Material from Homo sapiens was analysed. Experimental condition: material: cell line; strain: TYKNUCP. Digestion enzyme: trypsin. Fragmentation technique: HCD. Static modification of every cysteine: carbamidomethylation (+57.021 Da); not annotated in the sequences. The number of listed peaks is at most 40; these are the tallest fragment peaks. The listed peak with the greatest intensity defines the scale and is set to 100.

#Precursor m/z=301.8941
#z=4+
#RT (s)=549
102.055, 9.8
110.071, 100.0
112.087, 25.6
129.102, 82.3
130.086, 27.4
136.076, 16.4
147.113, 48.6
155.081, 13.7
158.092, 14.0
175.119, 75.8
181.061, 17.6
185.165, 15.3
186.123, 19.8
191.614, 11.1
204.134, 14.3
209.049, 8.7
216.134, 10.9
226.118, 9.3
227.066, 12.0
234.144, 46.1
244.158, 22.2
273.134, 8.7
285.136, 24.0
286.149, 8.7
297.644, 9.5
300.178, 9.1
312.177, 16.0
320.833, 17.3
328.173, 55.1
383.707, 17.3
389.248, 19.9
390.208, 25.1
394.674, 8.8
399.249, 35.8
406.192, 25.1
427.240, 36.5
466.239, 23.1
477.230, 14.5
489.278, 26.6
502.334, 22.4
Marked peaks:
175.12 → y1 +R
312.18 → y2 +H
383.71 → y6 2+
320.83 → y8 3+ +GH
158.09 → y1-NH3
227.07 → b2-H2O
394.67 → b7-H2O 2+
102.06 → a1
110.07 → Imm-H
112.09 → Imm-R-NH3
Match: EDGHRPNSHR
Assignment confidence: 0.90
Other candidates: none
PTMs: none
Molecular formula: C47H73N21O17
Theoretical neutral mass: 1203.5493 Da
Bond coverage: 4 of 9
Protein match: RNA polymerase II-associated factor 1 homolog (PAF1, Q8N7H5)